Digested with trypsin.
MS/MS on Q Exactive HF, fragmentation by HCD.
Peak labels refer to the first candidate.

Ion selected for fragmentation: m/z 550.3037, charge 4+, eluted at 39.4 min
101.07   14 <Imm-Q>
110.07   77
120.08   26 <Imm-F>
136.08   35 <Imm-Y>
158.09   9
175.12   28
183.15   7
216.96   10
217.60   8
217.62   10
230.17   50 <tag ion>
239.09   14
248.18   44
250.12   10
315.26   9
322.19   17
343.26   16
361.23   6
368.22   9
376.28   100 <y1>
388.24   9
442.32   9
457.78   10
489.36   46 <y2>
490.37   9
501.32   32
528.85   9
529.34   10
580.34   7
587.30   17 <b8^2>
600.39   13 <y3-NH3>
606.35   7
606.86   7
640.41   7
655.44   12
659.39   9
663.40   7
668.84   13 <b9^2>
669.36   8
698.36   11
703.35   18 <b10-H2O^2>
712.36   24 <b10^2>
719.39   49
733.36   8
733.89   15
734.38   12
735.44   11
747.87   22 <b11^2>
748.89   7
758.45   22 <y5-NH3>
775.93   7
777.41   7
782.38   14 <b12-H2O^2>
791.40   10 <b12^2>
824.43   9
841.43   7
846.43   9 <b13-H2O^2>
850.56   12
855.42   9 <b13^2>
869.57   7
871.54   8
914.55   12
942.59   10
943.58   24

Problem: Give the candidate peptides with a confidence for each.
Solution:
1. [+229.1629]-DELGFRPEYSASQLK[+229.1629] (99%)

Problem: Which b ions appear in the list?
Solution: b8, b9, b10, b11, b12 and b13.

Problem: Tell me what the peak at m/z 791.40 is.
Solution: m/z 791.40 corresponds to b12^2, i.e. the first 12 residues (DELGFRPEYSAS), charge 2+.